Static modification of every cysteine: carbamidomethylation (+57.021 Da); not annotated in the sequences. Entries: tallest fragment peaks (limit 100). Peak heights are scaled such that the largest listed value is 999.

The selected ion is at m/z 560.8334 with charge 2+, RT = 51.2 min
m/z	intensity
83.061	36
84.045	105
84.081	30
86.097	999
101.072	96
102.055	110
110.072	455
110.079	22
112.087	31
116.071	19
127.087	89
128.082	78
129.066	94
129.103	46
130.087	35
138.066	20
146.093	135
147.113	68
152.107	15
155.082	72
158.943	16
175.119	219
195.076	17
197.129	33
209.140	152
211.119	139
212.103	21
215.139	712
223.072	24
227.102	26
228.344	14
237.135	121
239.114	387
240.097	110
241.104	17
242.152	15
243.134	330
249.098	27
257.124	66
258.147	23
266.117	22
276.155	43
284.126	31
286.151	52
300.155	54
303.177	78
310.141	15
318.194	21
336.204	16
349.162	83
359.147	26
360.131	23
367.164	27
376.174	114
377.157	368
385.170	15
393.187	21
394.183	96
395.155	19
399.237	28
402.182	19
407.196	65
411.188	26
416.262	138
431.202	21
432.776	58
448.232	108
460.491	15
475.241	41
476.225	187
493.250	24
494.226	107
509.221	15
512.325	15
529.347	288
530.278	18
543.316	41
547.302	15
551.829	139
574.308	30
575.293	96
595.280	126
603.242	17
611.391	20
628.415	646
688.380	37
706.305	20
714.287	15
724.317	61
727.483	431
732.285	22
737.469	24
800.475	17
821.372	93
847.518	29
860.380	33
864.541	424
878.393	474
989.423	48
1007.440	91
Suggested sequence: QQHVVLLQR
P(correct): 0.99
Next best: -
Molecular formula: C49H85N17O13; Calculated mass: 1119.6513 Da; Precursor mass error: +0.9 ppm; Matched intensity: 60%; Backbone bonds with an ion: 7 of 8; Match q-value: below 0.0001; Protein's organism: Leishmania tarentolae; Observed mass: 1119.652 Da; Stretches of unproven order: none
Peaks accounted for:
imm Q-17: 84.045
imm L/I: 86.097
a1: 101.072
imm H: 110.072
imm R-17: 112.087
y1: 175.119
internal HV-28: 209.140
internal HV: 237.135
b2-18: 239.114
b2-17: 240.097
internal LQ: 242.152
b2: 257.124
y2-17: 286.151
y2: 303.177
internal HVV: 336.204
b3-18: 376.174
b3-17: 377.157
b3: 394.183
y3-17: 399.237
y3: 416.262
y7^2+: 432.776
b4-18: 475.241
b4-17: 476.225
b4: 493.250
y4: 529.347
precursor-18^2+: 551.829
b5-18: 574.308
b5-17: 575.293
y5-17: 611.391
y5: 628.415
b6-17: 688.380
y6: 727.483
b7-18: 800.475
y7-17: 847.518
y7: 864.541
Probably mixed in: LEGPETSMEK, charge 2, m/z 560.76; its peaks: y1 147.113, b2 243.134, y2 276.155, b3 300.155, y3 407.196, y4 494.226, y5 595.280, y6 724.317, y7 821.372, y8 878.393, y9 1007.440

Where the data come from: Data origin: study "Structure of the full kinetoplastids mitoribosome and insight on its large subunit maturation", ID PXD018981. Species in the dataset: Leishmania tarentolae and Trypanosoma cruzi cruzi. Digestion was done with trypsin. Mass spectrometer used: Q Exactive.